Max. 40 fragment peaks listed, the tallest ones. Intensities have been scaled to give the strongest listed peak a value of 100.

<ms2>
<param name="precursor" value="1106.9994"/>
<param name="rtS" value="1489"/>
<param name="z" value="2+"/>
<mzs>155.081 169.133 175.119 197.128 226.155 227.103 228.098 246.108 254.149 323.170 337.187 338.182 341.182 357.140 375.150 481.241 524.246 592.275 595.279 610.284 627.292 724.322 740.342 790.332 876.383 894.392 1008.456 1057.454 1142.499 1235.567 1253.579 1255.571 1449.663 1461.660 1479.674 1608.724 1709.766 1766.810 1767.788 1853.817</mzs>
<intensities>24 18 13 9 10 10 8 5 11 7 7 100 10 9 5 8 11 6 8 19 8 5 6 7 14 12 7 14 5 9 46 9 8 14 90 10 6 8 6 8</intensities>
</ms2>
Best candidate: unknown
Measured neutral mass: 2211.984 Da

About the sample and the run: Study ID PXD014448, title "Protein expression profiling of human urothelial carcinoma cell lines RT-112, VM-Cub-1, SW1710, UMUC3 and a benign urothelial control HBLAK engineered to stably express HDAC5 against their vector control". Taxon: Homo sapiens. Recorded for this sample: strain: UM-UC-3; material: cultured cells; genotype: HDAC5 overexpression (lentiviral); health: urothelial carcinoma; medium: DMEM GlutaMAX with 10% fetal calf serum. The protease used was trypsin. Run on Q Exactive, fragmented with HCD.